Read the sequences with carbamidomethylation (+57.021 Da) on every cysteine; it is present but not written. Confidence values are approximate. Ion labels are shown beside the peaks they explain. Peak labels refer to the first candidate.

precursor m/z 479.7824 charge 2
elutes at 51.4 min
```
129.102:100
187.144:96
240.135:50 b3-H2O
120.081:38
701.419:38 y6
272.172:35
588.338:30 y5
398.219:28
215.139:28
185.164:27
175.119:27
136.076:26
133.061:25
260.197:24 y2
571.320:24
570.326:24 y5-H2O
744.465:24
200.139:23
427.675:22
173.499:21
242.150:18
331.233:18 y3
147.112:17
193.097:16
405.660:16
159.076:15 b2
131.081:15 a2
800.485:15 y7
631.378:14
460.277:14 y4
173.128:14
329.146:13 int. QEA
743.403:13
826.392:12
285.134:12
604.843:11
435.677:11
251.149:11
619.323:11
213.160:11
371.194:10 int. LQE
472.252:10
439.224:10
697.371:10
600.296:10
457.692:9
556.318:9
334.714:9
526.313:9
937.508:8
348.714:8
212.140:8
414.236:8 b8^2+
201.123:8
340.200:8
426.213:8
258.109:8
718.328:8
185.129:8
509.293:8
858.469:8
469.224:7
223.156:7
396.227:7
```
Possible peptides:
* GTVLQEAKL (prob. 99%)
PTMs: none; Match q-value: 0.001; Organism: Mus musculus; Measured neutral mass: 957.550 Da

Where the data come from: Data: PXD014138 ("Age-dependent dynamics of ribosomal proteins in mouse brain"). The sample material stems from Mus musculus. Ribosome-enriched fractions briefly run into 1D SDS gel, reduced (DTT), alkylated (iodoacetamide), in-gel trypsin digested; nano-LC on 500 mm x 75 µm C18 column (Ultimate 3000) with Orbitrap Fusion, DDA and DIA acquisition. The sample: strain: CD-1 IGS. Protein digestion was performed with trypsin. Note that the instrument was Orbitrap Fusion.